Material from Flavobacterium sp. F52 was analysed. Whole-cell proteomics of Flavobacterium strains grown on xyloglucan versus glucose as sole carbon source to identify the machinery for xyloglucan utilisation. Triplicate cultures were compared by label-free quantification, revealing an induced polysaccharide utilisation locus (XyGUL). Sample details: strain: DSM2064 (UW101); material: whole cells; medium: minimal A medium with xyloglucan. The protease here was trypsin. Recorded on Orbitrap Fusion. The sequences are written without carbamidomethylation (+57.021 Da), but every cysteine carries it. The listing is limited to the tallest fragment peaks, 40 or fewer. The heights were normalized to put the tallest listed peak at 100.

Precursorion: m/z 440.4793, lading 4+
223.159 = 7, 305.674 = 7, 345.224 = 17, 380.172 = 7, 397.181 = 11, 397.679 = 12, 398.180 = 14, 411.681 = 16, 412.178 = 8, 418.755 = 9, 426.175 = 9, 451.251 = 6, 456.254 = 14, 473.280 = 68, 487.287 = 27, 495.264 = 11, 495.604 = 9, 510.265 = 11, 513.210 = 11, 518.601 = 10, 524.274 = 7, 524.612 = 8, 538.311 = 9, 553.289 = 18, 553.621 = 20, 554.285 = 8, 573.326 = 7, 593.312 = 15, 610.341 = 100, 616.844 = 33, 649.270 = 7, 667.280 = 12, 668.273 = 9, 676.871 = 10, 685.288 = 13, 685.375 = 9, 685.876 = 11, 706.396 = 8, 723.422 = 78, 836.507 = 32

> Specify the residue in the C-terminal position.
R, arginine.

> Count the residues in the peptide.
It contains 16 residues.

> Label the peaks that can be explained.
345.22 -> y3, 473.28 -> y4, 610.34 -> y5, 305.67 -> y5^2+, 723.42 -> y6, 836.51 -> y7, 418.76 -> y7^2+, 487.29 -> y8^2+, 573.33 -> y10^2+, 616.84 -> y11^2+, 685.38 -> y12^2+, 495.26 -> y13^3+, 524.27 -> y14^3+, 553.29 -> y15^3+, 685.29 -> b7, 456.25 -> y4-NH3, 593.31 -> y5-NH3, 706.40 -> y6-NH3, 667.28 -> b7-H2O, 397.18 -> int HSAT, 426.18 -> int SSNH, 524.61 -> y14^3+ M+1, 553.62 -> y15^3+ M+1, 685.88 -> y12^2+ M+1

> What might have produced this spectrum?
{"TSSNHSATHLLHQGLR": "confident, 99%"}